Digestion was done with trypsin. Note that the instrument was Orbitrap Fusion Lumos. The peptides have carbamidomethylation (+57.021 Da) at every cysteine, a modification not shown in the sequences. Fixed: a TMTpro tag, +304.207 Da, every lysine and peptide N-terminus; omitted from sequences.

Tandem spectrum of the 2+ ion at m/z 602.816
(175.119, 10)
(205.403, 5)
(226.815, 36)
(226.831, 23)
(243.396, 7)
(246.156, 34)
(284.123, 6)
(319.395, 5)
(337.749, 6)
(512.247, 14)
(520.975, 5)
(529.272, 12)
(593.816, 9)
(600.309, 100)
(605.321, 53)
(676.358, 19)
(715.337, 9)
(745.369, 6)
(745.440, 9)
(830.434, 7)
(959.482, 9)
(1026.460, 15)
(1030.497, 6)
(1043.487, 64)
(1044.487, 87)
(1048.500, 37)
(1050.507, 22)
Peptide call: GQDAPGEAR (99%)
Mods: only the fixed ones
Formula: C43[13C]7H82N14[15N]2O18
Theoretical neutral mass: 1203.6169 Da
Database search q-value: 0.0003
Order not fixed by the main ion series: G1-Q2, P5-G6
Fragment assignments:
y1: 175.119
y2: 246.156
int(DAP): 284.123
y5-NH3: 512.247
y5: 529.272
precursor-H2O++: 593.816
y6: 600.309
b3: 605.321
b4: 676.358
y7: 715.337
b6: 830.434
b7: 959.482